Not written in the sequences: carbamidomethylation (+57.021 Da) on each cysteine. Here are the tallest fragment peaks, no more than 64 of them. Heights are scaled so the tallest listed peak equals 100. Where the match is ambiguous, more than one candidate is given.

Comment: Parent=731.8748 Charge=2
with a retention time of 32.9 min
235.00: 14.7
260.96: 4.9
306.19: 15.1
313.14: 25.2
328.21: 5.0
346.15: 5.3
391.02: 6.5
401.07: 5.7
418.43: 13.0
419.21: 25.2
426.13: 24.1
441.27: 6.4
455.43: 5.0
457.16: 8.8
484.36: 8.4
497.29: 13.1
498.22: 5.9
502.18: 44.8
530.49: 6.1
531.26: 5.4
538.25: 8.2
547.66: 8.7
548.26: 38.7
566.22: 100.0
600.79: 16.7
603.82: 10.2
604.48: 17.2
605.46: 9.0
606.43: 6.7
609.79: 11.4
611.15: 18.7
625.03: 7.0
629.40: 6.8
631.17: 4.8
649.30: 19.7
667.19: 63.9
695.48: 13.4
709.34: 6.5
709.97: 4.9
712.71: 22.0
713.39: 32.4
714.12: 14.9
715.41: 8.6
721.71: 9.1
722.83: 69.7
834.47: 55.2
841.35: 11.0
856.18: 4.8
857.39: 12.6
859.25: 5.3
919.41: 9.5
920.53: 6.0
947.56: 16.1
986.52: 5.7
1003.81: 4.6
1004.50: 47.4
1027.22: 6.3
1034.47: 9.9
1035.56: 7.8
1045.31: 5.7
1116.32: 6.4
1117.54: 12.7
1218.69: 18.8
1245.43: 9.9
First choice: LMTLGLTEGEAEAK, near certain, 99%
Modified residues: none | Monoisotopic mass: 1461.7385 Da | Error: -2.4 ppm | Matched intensity: 31% | Backbone bonds with an ion: 8 of 13 | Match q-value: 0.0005 | Neutral mass: 1461.735 Da
Peaks accounted for: 328.21 (b3-H2O), 346.15 (b3), 418.43 (y4), 441.27 (b4-H2O), 604.48 (y6), 605.46 (y6 13C), 609.79 (y12++), 629.40 (b6), 715.41 (y7-H2O), 722.83 (p-H2O++), 834.47 (y8), 947.56 (y9), 986.52 (y10-H2O), 1004.50 (y10), 1117.54 (y11), 1218.69 (y12), 1245.43 (b12)

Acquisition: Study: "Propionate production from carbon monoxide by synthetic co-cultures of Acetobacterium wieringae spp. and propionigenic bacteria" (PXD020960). The study's record names Acetobacterium wieringae and Anaerotignum neopropionicum DSM 3847. The study asks how a synthetic co-culture of the carboxydotrophic acetogen Acetobacterium wieringae strain JM and the propionigenic Anaerotignum neopropionicum converts carbon monoxide into propionate. Co-cultures grown on CO with acetate were sampled for proteomics at the acetogenic phase (day 4) and at later propionigenic phases (days 11 and 15); gel lanes were cut into slices and measured separately. The protease used was trypsin. Fragment spectra were generated by CID and measured on LTQ Orbitrap. Fragment m/z values are accurate only to about 0.5.